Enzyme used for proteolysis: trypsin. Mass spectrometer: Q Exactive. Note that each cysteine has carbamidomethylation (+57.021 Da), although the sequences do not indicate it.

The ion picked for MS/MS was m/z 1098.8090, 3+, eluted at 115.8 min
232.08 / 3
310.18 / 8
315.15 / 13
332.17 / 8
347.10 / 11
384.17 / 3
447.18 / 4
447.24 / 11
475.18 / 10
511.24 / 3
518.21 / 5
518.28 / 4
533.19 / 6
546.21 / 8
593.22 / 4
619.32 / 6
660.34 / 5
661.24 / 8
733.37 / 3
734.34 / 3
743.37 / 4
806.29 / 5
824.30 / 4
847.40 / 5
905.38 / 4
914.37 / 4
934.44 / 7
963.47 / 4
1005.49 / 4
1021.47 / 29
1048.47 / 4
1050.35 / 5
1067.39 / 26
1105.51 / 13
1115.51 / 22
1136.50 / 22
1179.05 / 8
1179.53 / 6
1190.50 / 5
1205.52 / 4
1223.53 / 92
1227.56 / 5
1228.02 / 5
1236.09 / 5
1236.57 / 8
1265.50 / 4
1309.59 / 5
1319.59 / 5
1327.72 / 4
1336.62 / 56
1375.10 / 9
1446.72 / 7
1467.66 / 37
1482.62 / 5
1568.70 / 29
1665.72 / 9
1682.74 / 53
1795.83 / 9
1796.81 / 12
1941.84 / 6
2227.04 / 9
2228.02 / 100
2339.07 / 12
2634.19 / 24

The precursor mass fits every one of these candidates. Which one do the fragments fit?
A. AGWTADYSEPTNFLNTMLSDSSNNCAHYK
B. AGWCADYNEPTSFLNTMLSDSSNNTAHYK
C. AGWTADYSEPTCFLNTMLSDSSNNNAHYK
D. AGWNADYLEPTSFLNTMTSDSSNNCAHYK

B, namely AGWCADYNEPTSFLNTMLSDSSNNTAHYK.

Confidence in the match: 99%
Marked peaks: 232.08 (internal CA), 310.18 (y2), 315.15 (b3), 347.10 (internal CAD), 447.18 (a4), 447.24 (y3), 475.18 (b4), 511.24 (y9++), 546.21 (b5), 619.32 (y5), 660.34 (internal PTSFLN), 661.24 (b6), 733.37 (y6), 734.34 (y13++), 806.29 (b7-H2O), 824.30 (b7), 847.40 (y7), 934.44 (y8), 1021.47 (y9), 1050.35 (b9-NH3), 1067.39 (b9), 1105.51 (y20-H2O++), 1136.50 (y10), 1179.05 (y21++), 1205.52 (y11-H2O), 1223.53 (y11), 1227.56 (y22-NH3++), 1265.50 (b11), 1319.59 (y12-NH3), 1336.62 (y12), 1375.10 (y24++), 1467.66 (y13), 1568.70 (y14), 1665.72 (y15-NH3), 1682.74 (y15), 1795.83 (y16), 2228.02 (y20), 2339.07 (y21-H2O), 2634.19 (y23)